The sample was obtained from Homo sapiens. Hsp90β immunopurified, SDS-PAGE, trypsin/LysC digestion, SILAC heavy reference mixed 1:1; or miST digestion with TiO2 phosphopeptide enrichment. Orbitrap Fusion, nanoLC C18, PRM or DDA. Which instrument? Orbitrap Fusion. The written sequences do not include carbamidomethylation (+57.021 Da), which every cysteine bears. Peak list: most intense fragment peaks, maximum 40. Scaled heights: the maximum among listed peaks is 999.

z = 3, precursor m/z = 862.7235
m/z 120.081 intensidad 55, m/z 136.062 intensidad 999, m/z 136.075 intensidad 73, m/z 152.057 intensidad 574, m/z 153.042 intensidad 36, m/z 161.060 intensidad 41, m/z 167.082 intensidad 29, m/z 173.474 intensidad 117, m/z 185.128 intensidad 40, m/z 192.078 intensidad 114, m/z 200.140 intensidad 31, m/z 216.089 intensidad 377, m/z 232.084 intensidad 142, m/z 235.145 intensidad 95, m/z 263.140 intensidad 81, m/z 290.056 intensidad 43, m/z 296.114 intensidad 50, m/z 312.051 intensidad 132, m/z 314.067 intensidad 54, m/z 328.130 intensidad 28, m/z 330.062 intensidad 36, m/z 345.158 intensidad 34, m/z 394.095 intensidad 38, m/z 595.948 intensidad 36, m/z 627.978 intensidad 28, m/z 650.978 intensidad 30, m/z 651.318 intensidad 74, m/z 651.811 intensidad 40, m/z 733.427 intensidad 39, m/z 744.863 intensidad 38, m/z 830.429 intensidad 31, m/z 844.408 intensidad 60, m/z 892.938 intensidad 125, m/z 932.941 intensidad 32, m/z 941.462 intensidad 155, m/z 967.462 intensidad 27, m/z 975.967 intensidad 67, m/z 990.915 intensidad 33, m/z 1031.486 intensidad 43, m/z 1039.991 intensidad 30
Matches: no confident match